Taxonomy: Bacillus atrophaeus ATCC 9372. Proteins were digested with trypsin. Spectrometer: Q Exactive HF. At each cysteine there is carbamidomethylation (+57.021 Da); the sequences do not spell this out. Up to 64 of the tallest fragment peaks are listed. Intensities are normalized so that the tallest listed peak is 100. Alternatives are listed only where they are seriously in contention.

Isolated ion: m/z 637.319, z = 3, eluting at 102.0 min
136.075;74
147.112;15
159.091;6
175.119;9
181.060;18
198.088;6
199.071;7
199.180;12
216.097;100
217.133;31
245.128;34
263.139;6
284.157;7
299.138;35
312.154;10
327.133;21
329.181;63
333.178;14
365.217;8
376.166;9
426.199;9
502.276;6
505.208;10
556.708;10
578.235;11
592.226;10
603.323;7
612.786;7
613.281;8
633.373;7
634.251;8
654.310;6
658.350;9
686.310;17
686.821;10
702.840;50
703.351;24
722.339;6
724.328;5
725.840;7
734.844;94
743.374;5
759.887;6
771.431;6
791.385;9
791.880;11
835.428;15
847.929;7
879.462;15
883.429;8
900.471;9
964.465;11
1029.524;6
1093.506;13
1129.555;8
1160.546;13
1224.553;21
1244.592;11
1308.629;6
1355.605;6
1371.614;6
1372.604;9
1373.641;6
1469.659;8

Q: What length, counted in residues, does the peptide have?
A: 16 residues in total.

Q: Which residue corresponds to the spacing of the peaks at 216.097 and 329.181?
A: The distance between the peaks is 113.084, which fits the residue mass of leucine or isoleucine (L/I), 113.084.

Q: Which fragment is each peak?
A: 147.112 (y1); 333.178 (y3); 722.339 (y6); 835.428 (y7); 964.465 (y8); 1093.506 (y9); 1224.553 (y10); 612.786 (y10^2); 1371.614 (y11); 686.310 (y11^2); 734.844 (y12^2); 791.385 (y13^2); 847.929 (y14^2); 216.097 (b2); 329.181 (b3); 658.350 (y6-CH4SO); 771.431 (y7-CH4SO); 900.471 (y8-CH4SO); 702.840 (y12-CH4SO^2); 725.840 (y12-H2O^2); 198.088 (b2-H2O); 199.071 (b2-NH3); 312.154 (b3-NH3); 217.133 (int. PF-CO); 245.128 (int. PF); 376.166 (int. PFM); 505.208 (int. PFME); 634.251 (int. PFMEE)

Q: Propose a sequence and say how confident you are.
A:
* SQLIPFMEELM[+15.9949]NKGEK	0.99

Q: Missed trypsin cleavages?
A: 1, located after K13.

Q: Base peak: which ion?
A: The peak at m/z 216.097 is b2: the first 2 residues (SQ), charge 1+.